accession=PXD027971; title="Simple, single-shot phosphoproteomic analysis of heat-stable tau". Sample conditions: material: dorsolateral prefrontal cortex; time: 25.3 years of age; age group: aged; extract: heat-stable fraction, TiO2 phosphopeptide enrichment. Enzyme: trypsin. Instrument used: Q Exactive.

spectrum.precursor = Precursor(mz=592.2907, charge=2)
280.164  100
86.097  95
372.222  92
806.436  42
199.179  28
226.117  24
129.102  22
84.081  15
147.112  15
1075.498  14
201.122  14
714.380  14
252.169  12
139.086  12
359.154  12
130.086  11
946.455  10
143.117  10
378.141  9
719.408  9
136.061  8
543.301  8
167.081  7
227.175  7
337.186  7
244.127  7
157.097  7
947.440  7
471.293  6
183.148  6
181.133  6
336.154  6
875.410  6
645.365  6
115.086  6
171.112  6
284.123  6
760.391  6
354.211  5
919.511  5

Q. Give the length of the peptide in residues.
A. 10 residues.

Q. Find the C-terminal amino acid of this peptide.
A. K, that is, lysine.

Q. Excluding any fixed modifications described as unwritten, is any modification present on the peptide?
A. Yes, report phosphorylation on S1.

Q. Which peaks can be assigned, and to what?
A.
84.081  imm. K-NH3
86.097  imm. L/I
129.102  y1-H2O
130.086  y1-NH3
147.112  y1
167.081  b2-H3PO4
201.122  LS internal
226.117  PQ internal
280.164  b3-H3PO4
336.154  STF internal
354.211  y3-H2O
372.222  y3
378.141  b3
471.293  y4
543.301  p-H3PO4++
714.380  b7-H3PO4
719.408  y6
806.436  y7
919.511  y8

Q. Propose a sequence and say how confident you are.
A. S(+79.97)PLSTFVPQK
Confidence: high

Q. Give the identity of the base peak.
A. You are looking at b3-H3PO4 at m/z 280.164, which corresponds to the first 3 residues (SPL), charge 1+ after loss of phosphoric acid.

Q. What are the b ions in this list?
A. b3.